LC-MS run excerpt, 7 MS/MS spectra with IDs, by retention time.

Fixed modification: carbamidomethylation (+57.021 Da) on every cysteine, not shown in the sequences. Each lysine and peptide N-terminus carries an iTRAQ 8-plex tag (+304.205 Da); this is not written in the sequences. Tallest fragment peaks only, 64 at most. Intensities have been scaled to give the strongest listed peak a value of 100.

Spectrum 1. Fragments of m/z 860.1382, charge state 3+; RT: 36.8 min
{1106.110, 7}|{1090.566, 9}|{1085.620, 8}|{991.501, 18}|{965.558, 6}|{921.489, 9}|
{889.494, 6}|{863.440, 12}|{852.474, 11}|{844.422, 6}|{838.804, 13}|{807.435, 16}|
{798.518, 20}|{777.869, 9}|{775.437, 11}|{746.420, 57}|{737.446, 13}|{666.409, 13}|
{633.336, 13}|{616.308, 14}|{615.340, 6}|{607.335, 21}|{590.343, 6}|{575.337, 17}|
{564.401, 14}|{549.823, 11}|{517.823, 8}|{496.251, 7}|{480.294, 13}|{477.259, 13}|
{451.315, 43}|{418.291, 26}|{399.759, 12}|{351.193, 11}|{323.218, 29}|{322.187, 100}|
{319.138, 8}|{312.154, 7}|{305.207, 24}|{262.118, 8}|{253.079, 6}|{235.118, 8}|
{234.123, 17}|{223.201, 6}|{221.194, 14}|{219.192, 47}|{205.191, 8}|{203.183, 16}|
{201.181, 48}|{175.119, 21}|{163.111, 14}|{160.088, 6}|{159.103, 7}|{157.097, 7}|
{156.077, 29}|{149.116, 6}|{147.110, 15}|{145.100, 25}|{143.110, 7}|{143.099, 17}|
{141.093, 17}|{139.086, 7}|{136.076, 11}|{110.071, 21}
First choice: M(+15.99)KVDDLSAELDASQK, 90%
Elemental formula: C89[13C]21H188N27[15N]3O37S
Matched peaks: 451.32 = y1, 549.82 = b4 2+, 607.34 = b5 2+, 666.41 = y3, 737.45 = y4, 807.44 = b9 2+, 838.80 = precursor-CH4SO 3+, 852.47 = y5, 921.49 = b11 2+, 965.56 = y6

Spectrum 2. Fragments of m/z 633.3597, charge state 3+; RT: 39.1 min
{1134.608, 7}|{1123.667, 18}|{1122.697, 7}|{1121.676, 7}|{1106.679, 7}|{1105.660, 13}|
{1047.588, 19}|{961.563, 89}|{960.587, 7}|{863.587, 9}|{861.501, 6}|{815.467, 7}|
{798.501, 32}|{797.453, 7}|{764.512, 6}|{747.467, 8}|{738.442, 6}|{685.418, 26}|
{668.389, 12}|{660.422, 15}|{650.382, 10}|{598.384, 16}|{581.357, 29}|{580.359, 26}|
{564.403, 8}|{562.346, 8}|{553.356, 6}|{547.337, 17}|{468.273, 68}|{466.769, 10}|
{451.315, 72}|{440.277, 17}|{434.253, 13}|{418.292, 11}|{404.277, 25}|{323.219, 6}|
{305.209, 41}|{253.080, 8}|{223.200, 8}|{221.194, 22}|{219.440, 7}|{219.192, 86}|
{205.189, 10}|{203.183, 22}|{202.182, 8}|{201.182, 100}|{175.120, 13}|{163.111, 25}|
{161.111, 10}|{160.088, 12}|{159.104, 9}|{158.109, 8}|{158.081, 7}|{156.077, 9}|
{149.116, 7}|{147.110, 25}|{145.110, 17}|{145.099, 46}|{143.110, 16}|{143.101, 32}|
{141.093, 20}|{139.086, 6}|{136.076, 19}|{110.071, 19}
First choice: ELISNASDAIEK, 90%
Elemental formula: C68[13C]14H140N20[15N]2O28 | Protein: Heat shock protein 75 kDa, mitochondrial (C7M84_011734, A0A3R7QK32) | Residues: 98-109 | Organism: Penaeus vannamei
Matched peaks: 434.25 = b1, 451.32 = y1, 547.34 = b2, 562.35 = y2-H2O, 580.36 = y2, 660.42 = b3, 747.47 = b4, 861.50 = b5, 1134.61 = b8

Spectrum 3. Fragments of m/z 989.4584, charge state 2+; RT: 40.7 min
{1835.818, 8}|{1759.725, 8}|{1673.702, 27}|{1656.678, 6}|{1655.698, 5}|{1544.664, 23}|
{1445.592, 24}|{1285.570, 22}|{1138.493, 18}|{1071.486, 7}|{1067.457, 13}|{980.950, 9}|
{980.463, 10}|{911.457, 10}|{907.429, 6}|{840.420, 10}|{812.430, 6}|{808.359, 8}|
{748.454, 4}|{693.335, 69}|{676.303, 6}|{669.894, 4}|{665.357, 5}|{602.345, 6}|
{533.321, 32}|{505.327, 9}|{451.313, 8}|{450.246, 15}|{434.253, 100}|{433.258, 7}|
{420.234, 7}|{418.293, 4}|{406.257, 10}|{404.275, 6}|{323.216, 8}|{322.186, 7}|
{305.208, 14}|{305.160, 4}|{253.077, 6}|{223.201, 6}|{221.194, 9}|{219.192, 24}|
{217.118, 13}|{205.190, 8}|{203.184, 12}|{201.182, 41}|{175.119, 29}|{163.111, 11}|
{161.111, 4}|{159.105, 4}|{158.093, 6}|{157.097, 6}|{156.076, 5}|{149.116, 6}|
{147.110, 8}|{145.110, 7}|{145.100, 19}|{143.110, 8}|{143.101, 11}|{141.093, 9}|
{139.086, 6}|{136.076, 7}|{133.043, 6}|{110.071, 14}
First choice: EVCFACVDNEQFR, 99%
Elemental formula: C77[13C]7H128N23[15N]O27S2
Matched peaks: 133.04 = imm. C(cam), 158.09 = y1-NH3, 175.12 = y1, 305.16 = y2-NH3, 322.19 = y2, 406.26 = a1, 434.25 = b1, 450.25 = y3, 505.33 = a2, 533.32 = b2, 665.36 = a3, 676.30 = y5-NH3, 693.34 = y5, 808.36 = y6, 812.43 = a4, 840.42 = b4, 907.43 = y7, 911.46 = b5, 980.46 = precursor-H2O 2+, 980.95 = precursor-NH3 2+, 1067.46 = y8, 1071.49 = b6, 1138.49 = y9, 1285.57 = b8, 1445.59 = y11, 1544.66 = y12

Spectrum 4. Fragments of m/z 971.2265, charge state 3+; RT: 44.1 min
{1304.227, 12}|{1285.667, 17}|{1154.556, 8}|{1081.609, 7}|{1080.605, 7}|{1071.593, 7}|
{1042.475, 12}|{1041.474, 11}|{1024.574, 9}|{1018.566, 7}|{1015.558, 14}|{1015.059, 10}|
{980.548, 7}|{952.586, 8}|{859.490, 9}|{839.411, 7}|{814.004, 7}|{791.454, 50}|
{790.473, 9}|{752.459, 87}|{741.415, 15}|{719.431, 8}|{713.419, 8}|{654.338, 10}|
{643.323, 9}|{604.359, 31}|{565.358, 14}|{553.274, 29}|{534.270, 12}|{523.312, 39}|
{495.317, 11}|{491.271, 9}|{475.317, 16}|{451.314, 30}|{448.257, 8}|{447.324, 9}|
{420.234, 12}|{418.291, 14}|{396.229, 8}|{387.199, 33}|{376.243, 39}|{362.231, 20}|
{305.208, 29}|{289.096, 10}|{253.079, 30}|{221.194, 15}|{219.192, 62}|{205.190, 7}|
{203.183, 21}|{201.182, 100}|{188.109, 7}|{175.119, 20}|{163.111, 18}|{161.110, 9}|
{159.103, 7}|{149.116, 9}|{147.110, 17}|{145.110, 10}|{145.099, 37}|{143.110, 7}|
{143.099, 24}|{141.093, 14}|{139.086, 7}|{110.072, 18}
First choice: GLEHTGGTLDKLESIPGFK, 99%
Elemental formula: C110[13C]21H215N32[15N]3O38 | Protein: Spermatogonial stem-cell renewal factor (C7M84_019389, A0A3R7P724) | Residues: 511-529 | Organism: Penaeus vannamei
Matched peaks: 110.07 = imm. H, 362.23 = b1, 447.32 = a2, 451.31 = y1, 475.32 = b2, 604.36 = b3, 713.42 = a4, 741.42 = b4, 752.46 = y4, 814.00 = y9 2+, 859.49 = b11 2+, 980.55 = b13 2+, 1015.06 = b14-H2O 2+, 1015.56 = b14-NH3 2+, 1071.59 = b15-H2O 2+, 1080.61 = b15 2+, 1081.61 = y7, 1285.67 = b10
Likely co-fragmented peptide: DAYGQSDIEDSMICAGVPEGGK/3 at m/z 969.80, with 565.36 = y3, 654.34 = b3, 791.45 = y5, 1041.47 = b7, 1154.56 = b8

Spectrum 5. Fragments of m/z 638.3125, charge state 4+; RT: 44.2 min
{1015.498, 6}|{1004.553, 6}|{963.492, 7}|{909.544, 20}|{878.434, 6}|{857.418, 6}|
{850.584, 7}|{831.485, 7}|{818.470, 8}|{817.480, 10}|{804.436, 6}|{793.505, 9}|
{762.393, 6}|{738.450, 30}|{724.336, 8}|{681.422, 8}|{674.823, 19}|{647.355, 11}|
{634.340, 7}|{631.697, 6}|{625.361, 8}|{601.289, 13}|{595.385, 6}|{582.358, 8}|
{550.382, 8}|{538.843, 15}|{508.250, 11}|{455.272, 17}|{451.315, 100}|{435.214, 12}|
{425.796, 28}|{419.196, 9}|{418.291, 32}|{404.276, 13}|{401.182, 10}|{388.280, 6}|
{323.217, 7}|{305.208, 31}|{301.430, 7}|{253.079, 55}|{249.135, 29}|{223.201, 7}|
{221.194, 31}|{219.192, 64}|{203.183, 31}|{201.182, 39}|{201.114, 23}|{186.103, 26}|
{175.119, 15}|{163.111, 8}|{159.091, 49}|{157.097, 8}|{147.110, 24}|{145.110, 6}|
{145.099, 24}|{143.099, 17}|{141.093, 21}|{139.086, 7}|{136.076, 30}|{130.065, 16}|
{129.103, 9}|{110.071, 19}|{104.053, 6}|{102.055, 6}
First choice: VECANHWFVYNEDMK, 99%
Elemental formula: C100[13C]14H168N28[15N]2O32S2 | Protein: Proteasome subunit alpha type (C7M84_009489, A0A3R7PNG1) | Residues: 94-108 | Organism: Penaeus vannamei
Matched peaks: 102.06 = imm. E, 104.05 = imm. M, 110.07 = imm. H, 136.08 = imm. Y, 159.09 = imm. W, 451.32 = y1, 508.25 = b6 2+, 582.36 = y2, 601.29 = b7 2+, 674.82 = b8 2+, 878.43 = b5, 1015.50 = b6

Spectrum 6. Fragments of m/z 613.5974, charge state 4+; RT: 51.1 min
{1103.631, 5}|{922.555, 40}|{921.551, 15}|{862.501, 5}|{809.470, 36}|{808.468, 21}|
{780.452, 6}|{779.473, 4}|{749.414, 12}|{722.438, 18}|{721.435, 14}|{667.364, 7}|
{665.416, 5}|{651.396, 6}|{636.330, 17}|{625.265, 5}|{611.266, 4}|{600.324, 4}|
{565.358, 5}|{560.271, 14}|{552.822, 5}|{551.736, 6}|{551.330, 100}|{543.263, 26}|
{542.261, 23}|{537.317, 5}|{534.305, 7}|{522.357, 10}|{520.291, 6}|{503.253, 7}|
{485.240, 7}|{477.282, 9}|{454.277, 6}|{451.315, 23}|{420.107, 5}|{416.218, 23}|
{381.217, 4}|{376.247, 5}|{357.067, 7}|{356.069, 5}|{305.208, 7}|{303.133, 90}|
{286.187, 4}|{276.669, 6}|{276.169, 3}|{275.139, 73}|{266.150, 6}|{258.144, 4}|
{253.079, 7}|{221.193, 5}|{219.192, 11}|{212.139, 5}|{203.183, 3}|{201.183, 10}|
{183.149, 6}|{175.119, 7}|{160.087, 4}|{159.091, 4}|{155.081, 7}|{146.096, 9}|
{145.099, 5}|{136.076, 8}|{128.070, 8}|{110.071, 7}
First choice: AMEILGTGGTIPGIGQEAK, 90%
Elemental formula: C93[13C]14H183N27[15N]2O33S | Protein: Putative splicing factor, arginine/serine-rich 7 (C7M84_015181, A0A3R7MPF9) | Residues: 74-92 | Organism: Penaeus vannamei
Matched peaks: 376.25 = b1, 451.32 = y1, 522.36 = y2, 636.33 = b3, 651.40 = y3, 749.41 = b4, 862.50 = b5, 1103.63 = y8

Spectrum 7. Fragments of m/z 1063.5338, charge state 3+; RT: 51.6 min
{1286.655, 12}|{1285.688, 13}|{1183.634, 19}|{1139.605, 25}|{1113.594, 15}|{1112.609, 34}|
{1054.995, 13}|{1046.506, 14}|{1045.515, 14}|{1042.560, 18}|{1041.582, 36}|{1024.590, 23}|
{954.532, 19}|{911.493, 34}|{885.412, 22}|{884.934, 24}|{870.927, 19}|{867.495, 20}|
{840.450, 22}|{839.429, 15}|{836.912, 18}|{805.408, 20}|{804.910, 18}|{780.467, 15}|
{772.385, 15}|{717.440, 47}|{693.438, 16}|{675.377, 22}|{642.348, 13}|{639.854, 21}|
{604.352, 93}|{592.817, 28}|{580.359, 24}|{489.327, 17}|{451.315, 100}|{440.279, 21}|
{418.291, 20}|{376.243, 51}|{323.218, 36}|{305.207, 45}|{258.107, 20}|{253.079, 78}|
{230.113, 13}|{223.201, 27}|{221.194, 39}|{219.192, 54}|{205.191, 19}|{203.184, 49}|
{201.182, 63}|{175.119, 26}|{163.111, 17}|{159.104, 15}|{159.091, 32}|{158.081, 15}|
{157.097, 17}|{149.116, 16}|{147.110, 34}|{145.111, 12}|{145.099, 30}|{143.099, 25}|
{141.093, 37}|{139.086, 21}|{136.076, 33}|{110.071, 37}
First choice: LCYVALDFEQEMTTAASSSSLEK, 99%
Elemental formula: C124[13C]14H222N32[15N]2O47S2
Matched peaks: 136.08 = imm. Y, 230.11 = int. AAS, 305.21 = cleaved tag, 418.29 = b1, 451.32 = y1, 580.36 = y2, 693.44 = y3, 780.47 = y4, 840.45 = b4, 867.50 = y5, 911.49 = b5, 954.53 = y6, 1024.59 = b6, 1041.58 = y7, 1112.61 = y8, 1139.61 = b7, 1183.63 = y9, 1286.66 = b8

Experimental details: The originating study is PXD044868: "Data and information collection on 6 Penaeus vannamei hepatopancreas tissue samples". Sample from Penaeus vannamei. Conditions of this sample: material: hepatopancreas; treatment: white spot syndrome virus infection; time: 12 h post infection. Digestion protease: trypsin. Source instrument: Q Exactive HF.